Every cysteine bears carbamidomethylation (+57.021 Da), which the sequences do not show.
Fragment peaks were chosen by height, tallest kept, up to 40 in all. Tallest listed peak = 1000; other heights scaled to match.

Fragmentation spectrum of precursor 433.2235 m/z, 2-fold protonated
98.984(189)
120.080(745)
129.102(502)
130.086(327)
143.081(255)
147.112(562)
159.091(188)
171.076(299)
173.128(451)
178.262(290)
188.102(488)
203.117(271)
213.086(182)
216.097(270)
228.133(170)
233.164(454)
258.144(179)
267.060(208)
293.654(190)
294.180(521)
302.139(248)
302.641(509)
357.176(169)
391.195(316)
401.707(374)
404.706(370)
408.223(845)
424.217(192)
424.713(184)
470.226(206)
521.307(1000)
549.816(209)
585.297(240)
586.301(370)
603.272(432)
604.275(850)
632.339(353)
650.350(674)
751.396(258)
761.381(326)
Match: NTEINFK (99%)
PTMs: none; Elemental formula: C38H60N10O13; Monoisotopic mass: 864.4341 Da; Precursor mass error: -1.9 ppm; Share of listed intensity explained: 51%; Cleavages seen: 6 of 6; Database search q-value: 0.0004; Precursor neutral mass: 864.432 Da; Order not shown by the fragments: none
Marked peaks:
120.08  imm(F)
129.10  y1-H2O
130.09  y1-NH3
147.11  y1
188.10  a2
216.10  b2
228.13  IN internal
294.18  y2
357.18  EIN internal
391.20  y3-NH3
408.22  y3
424.22  p-H2O 2+
424.71  p-NH3 2+
521.31  y4
632.34  y5-H2O
650.35  y5
751.40  y6

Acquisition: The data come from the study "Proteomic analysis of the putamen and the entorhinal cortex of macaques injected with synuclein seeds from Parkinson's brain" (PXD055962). Experimental condition: organism: Papio (baboon). Enzyme: trypsin. Fragmentation was carried out by HCD, with Orbitrap Fusion Lumos as the instrument.